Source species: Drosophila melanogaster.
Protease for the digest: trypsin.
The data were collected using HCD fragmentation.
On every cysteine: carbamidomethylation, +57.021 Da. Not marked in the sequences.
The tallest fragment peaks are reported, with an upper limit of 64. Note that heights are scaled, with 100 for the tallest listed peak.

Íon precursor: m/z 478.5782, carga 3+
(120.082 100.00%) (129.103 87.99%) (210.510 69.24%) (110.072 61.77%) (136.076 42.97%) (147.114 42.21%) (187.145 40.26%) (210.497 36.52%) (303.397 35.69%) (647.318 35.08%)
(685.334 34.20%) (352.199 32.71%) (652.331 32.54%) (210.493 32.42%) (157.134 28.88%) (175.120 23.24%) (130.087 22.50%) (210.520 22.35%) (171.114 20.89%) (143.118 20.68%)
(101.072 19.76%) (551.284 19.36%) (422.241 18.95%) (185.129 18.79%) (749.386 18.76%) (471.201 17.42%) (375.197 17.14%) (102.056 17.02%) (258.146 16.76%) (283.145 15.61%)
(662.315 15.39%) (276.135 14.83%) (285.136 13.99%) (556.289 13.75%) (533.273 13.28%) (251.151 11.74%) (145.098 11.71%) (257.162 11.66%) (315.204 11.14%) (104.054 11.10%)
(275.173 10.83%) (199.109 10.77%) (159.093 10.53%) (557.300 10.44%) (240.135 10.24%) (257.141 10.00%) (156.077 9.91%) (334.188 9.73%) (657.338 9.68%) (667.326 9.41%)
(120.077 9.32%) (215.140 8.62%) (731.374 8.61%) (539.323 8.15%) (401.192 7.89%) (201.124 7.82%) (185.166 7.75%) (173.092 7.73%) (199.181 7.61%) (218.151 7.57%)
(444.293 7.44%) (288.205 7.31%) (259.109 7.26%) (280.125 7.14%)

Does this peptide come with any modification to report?
No, there is none to report.

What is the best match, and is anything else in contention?
TLHFGEPTEFQK 99%

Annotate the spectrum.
[(120.082, "Imm-F"), (129.103, "y1-H2O"), (110.072, "Imm-H"), (147.114, "y1"), (187.145, "a2"), (685.334, "b6"), (352.199, "b3"), (652.331, "y5"), (130.087, "y1-NH3"), (101.072, "Imm-Q"), (551.284, "y4"), (422.241, "y3"), (749.386, "y6"), (471.201, "int HFGE"), (375.197, "y6++"), (102.056, "Imm-E"), (258.146, "y2-NH3"), (556.289, "b5"), (533.273, "y4-H2O"), (257.162, "y2-H2O"), (275.173, "y2"), (334.188, "b3-H2O"), (657.338, "a6"), (667.326, "b6-H2O"), (215.140, "b2"), (731.374, "y6-H2O")]

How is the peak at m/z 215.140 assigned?
The signal at m/z 215.140 is annotated b2: the first 2 residues (TL), charge 1+.

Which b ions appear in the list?
b2, b3, b5 and b6.

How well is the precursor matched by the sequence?
The error is +9.8 ppm relative to the theoretical m/z of 478.5735.

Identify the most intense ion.
The peak at m/z 120.082 belongs to Imm-F, i.e. the immonium ion of phenylalanine.